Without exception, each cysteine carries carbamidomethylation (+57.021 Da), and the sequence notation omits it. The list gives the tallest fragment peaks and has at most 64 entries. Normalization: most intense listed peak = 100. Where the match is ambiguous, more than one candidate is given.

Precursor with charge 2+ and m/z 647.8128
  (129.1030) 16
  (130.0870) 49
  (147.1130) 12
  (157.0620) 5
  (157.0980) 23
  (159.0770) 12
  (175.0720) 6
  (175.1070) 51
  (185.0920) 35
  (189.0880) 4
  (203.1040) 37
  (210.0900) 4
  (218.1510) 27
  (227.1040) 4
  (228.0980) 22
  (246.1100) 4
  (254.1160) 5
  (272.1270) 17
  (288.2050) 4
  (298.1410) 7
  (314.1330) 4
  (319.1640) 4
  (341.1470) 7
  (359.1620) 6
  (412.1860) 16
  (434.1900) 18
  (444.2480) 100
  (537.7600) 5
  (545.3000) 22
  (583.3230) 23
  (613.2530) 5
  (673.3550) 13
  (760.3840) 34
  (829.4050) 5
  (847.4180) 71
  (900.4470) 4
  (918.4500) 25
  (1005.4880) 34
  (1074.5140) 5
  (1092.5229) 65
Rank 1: TTSSASSQTPEAK
Confidence: 0.99
PTMs: none; Mass error: +4.8 ppm; Explained intensity: 86%; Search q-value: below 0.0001; Observed mass: 1293.611 Da; Stretches of unproven order: P10-E11
Peak identities:
m/z 129.10: y1-18
m/z 130.09: y1-17
m/z 147.11: y1
m/z 157.06: int. SS-18
m/z 159.08: int. SA
m/z 175.07: int. SS
m/z 175.11: a2
m/z 185.09: b2-18
m/z 189.09: int. TS
m/z 203.10: b2
m/z 218.15: y2
m/z 227.10: int. PE
m/z 228.10: int. SSA-18
m/z 246.11: int. SSA
m/z 272.13: b3-18
m/z 298.14: int. PEA
m/z 359.16: b4-18
m/z 444.25: y4
m/z 537.76: y11-18^2
m/z 545.30: y5
m/z 673.36: y6
m/z 760.38: y7
m/z 829.41: y8-18
m/z 847.42: y8
m/z 900.45: y9-18
m/z 918.45: y9
m/z 1005.49: y10
m/z 1074.51: y11-18
m/z 1092.52: y11

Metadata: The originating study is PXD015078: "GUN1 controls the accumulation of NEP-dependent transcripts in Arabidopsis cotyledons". The sample was obtained from Arabidopsis thaliana. The sample: strain: Col-0; genotype: wild type; material: seedlings (cotyledons); treatment: lincomycin; time: 6 days after sowing; extract: soluble protein fraction. Proteolysis: trypsin. The measurements were made on Q Exactive.